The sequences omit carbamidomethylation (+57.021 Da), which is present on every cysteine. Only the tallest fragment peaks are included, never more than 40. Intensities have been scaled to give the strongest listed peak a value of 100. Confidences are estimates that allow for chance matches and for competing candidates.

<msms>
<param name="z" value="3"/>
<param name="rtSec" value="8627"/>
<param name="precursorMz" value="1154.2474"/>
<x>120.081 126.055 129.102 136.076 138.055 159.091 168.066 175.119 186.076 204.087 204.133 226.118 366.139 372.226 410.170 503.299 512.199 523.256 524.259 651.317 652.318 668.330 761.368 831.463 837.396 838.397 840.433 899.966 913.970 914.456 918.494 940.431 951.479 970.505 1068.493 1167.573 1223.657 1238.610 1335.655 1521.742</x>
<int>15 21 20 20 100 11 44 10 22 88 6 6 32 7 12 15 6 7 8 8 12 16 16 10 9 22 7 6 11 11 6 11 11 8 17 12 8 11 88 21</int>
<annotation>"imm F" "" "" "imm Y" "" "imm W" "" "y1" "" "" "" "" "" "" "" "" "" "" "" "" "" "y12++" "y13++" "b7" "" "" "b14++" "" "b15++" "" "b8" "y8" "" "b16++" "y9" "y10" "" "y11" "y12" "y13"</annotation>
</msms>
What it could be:
* KVFIEDVSKEFVEEFIWPAVQSSALYEDR (prob. 0.90)
Modified residues: none
Molecular formula: C161H238N36O49
Mass error: -1.0 ppm
Bonds covered: 11 of 28
Species: Mus musculus
Observed mass: 3459.720 Da
Residues the ladder does not order: K1-V7, K9-E14, S22-D28

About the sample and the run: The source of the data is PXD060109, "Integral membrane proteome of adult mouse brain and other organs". Sample origin: Mus musculus. Proteins were proteolysed with trypsin.